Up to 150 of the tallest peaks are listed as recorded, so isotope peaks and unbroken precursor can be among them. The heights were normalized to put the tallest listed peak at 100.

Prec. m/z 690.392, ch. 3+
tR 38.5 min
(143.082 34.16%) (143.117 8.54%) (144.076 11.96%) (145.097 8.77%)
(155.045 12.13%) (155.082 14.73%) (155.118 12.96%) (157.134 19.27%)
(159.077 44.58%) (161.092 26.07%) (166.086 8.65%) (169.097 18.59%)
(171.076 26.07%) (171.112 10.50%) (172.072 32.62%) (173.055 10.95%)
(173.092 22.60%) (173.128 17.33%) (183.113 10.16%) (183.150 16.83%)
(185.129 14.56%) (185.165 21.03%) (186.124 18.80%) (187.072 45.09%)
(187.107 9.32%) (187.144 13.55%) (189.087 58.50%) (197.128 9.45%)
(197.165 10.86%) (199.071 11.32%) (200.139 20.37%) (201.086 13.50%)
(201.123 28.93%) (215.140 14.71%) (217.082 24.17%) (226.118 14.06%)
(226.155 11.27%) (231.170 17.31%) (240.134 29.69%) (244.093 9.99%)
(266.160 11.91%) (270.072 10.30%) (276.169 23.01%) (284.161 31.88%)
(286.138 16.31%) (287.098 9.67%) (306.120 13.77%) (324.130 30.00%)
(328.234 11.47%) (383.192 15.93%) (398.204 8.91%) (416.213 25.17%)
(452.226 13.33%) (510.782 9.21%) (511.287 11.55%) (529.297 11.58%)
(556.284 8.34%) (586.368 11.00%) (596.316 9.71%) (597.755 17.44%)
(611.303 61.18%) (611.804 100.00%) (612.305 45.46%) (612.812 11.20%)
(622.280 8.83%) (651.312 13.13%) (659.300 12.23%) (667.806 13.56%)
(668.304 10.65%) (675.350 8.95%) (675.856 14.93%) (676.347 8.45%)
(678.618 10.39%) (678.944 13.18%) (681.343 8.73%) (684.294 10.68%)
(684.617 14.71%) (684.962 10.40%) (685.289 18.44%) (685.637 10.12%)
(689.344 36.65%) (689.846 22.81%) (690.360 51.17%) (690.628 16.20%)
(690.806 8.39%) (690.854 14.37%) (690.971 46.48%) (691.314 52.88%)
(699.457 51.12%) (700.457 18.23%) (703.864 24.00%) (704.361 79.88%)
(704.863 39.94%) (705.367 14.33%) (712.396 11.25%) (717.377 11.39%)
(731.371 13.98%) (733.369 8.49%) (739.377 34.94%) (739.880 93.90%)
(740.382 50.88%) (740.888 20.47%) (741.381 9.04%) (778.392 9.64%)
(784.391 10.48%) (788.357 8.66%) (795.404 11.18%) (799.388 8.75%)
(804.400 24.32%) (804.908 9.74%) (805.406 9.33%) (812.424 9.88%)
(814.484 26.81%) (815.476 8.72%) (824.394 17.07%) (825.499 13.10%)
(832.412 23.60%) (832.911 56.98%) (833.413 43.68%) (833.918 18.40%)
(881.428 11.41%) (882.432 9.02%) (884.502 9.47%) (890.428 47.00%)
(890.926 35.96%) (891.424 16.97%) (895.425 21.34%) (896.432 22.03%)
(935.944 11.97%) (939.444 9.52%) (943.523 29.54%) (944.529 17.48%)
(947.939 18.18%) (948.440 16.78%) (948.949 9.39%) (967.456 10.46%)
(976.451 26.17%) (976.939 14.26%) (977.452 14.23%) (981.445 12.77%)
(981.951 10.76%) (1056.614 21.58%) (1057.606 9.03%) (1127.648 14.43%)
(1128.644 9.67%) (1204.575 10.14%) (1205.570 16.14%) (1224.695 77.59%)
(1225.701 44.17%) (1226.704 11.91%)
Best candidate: STLSEKAKPALEDLRQGLL
Confidence: secure, 99%
Other contenders: none
Mods: none; Chemical formula: C90H157N25O30; Intensity explained: 16%; Residues whose order the peaks leave open: S1-T2, L3-A7, R15-Q16, G17-L19
Ions assigned: 1224.695: y(11), 189.087: b(2), 699.457: y(6), 1225.701: y(11) iso1, 284.161: b(3)-H2O, 943.523: y(8), 814.484: y(7), 161.092: a(2), 171.076: b(2)-H2O, 1056.614: y(9), 700.457: y(6) iso1, 944.529: y(8) iso1, 1127.648: y(10), 1226.704: y(11) iso2, 717.377: b(7), 586.368: y(5), 1128.644: y(10) iso1, 884.502: b(16)^2

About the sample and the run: Taxon: Homo sapiens. The workflow contained no protease digestion step.